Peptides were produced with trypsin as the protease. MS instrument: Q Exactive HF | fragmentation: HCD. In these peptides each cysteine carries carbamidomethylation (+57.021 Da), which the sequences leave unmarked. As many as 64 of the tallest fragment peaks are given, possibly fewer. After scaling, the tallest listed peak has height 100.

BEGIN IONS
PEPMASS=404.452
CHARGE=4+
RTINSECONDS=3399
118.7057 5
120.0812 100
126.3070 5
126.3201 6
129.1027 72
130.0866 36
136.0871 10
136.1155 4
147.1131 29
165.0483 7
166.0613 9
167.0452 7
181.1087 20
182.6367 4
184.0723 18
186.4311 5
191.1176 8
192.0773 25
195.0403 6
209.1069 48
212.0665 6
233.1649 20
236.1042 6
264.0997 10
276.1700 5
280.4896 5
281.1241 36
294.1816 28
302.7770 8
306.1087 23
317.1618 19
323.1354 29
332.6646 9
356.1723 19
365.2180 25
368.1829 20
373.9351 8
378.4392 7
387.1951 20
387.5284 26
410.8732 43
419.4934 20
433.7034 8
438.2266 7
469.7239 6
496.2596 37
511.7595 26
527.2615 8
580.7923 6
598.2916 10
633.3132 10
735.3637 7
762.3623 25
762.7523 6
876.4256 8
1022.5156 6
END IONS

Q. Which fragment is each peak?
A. 147.1131 y1, 294.1816 y2, 365.2180 y3, 496.2596 y4, 633.3132 y5, 317.1618 y5^2+, 762.3623 y6, 438.2266 y7^2+, 1022.5156 y8, 511.7595 y8^2+, 387.1951 y9^3+, 410.8732 y10^3+, 129.1027 y1-H2O, 130.0866 y1-NH3, 276.1700 y2-H2O, 212.0665 b2-NH3, 356.1723 int. AHF, 527.2615 int. HFLE, 120.0812 imm. F, 387.5284 y9^3+ iso1

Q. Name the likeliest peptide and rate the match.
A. NNGVAHFLEHMAFK (0.99)